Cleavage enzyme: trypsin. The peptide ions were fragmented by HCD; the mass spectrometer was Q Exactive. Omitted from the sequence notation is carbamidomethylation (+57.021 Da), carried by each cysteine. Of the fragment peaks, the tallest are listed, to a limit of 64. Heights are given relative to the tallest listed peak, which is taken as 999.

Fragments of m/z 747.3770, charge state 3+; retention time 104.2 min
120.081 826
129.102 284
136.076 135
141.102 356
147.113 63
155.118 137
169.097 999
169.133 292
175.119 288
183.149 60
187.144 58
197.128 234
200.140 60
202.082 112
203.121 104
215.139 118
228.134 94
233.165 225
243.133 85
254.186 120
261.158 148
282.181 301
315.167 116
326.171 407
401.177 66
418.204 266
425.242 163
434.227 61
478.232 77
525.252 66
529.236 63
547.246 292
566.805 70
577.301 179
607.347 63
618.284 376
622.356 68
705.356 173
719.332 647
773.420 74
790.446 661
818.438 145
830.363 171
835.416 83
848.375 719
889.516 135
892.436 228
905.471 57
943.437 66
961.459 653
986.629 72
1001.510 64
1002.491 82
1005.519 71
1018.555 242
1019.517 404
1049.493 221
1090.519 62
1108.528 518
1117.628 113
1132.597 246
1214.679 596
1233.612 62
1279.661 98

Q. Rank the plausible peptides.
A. KEGYVQISNIFLETAENER (near certain)

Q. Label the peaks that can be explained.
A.
- immonium F, 120.081
- y7, 848.375
- a7, 790.446
- y8, 961.459
- y6, 719.332
- y9, 1108.528
- b9, 1019.517
- y5, 618.284
- y4, 547.246
- y1, 175.119
- y3, 418.204
- b10, 1132.597
- int(IF-CO), 233.165
- b5, 577.301
- b6, 705.356
- y7-H2O, 830.363
- int(IF), 261.158
- b7, 818.438
- immonium Y, 136.076
- int(LE-CO), 215.139
- b3, 315.167
- int(SN), 202.082
- b11, 1279.661
- int(VQ), 228.134
- int(LE), 243.133
- b9-NH3, 1002.491
- b4, 478.232
- b10 2+, 566.805
- y3-NH3, 401.177
- b9-H2O, 1001.510
- y4-H2O, 529.236
- y9-H2O, 1090.519
- int(VQ-CO), 200.140
- b8, 905.471

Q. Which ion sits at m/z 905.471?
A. That peak, m/z 905.471, is b8: the first 8 residues (KEGYVQIS), charge 1+.

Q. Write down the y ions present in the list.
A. y1, y3, y4, y5, y6, y7, y8 and y9.